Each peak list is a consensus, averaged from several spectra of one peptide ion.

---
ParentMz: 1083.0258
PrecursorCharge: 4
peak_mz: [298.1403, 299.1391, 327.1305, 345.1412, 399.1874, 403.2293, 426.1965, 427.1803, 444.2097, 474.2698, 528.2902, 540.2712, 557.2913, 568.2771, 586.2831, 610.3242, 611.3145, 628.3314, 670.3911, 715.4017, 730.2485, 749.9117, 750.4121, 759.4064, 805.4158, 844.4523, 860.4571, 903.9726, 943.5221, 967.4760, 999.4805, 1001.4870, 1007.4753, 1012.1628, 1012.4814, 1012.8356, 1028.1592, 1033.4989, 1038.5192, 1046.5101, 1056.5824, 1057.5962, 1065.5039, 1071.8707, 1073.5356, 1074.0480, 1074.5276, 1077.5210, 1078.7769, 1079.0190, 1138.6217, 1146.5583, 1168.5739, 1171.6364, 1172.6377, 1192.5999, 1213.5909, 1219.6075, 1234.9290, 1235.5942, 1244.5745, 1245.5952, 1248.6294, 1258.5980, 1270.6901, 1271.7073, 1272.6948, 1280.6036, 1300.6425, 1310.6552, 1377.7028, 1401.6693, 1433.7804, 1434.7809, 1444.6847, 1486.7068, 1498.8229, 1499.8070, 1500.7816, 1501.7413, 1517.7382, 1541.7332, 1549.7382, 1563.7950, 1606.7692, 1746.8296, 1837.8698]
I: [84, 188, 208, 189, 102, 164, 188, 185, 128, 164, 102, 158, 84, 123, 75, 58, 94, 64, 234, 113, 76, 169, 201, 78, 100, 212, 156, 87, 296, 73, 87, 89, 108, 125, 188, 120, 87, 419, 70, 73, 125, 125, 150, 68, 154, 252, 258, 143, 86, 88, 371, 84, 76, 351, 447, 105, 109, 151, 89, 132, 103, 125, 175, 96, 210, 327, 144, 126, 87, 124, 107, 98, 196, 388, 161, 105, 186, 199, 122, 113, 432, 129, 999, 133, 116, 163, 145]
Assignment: QDTVLASNTSTIPISELANALERPENFC(cam)GM(ox)HFFNPVHR, low
Labelled peaks: 327.1305 [b3-18] | 345.1412 [b3] | 426.1965 [b4-18] | 427.1803 [b4-17] | 444.2097 [b4] | 540.2712 [b5-17] | 557.2913 [b5] | 610.3242 [b6-18] | 628.3314 [b6] | 999.4805 [b10-18] | 1033.4989 [y26(3+)] | 1078.7769 [prec-17(4+)] | 1079.0190 [prec-17(4+) isotope] | 1244.5745 [y20(2+)] | 1310.6552 [b13-18] | 1444.6847 [y24(2+)] | 1517.7382 [y26-64(2+)] | 1549.7382 [y26(2+)]

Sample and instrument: The sample derives from Escherichia coli. The fragments were produced by HCD.